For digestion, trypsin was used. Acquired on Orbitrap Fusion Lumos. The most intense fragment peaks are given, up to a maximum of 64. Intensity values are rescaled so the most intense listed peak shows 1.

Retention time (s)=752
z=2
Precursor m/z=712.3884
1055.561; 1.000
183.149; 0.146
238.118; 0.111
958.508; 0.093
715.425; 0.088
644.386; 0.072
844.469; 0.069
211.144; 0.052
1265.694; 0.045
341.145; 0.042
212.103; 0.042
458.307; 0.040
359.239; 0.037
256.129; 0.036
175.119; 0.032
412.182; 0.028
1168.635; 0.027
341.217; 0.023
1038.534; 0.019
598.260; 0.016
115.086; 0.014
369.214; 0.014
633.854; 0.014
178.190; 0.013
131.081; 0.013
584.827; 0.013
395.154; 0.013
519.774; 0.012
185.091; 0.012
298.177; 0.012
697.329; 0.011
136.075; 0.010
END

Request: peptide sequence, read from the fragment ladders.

Given a precursor m/z of 712.3884 and a charge of 2+, the neutral mass equals 1422.762 Da.

The y-ion series, read from the C-terminus, with a start of 19.018 (water plus a proton):
y1 175.119: +156.101 = R
y3 359.239: +184.120 = a gap consistent with A + L/I
y4 458.307: +99.068 = V
y5 644.386: +186.079 = W
y6 715.425: +71.039 = A
y7 844.469: +129.044 = E
y8 958.508: +114.039 = N
y9 1055.561: +97.053 = P
y10 1168.635: +113.074 = L/I
y11 1265.694: +97.059 = P
From the last y ion to the whole peptide (MH+): 158.08 = a gap consistent with A + S, or G + T

b series, read from the N-terminus, beginning at a proton (1.007):
b(n) 256.129: +255.122 = an open gap
b(n) 369.214: +113.085 = L/I

So far the sequence reads <158.08>PLPNEAWV<184.120>R, with masses in place of the unread parts. Any L could be I.

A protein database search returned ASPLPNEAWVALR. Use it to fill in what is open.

AS weighs 158.069, for the gap of 158.08.
AL weighs 184.121, for the gap of 184.120.
Total: 1422.762 Da calculated, 1422.762 Da from the precursor.

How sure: 99%
Identified fragments: 131.081 -> a2, 175.119 -> y1, 183.149 -> int. PL-CO, 185.091 -> int. SP, 211.144 -> int. PL, 212.103 -> int. PN, 238.118 -> b3-H2O, 256.129 -> b3, 298.177 -> int. SPL, 341.145 -> int. PNE, 341.217 -> a4, 359.239 -> y3, 369.214 -> b4, 412.182 -> int. PNEA, 458.307 -> y4, 519.774 -> y9-NH3++, 584.827 -> y10++, 598.260 -> int. PNEAW, 644.386 -> y5, 697.329 -> int. PNEAWV, 715.425 -> y6, 844.469 -> y7, 958.508 -> y8, 1038.534 -> y9-NH3, 1055.561 -> y9, 1168.635 -> y10, 1265.694 -> y11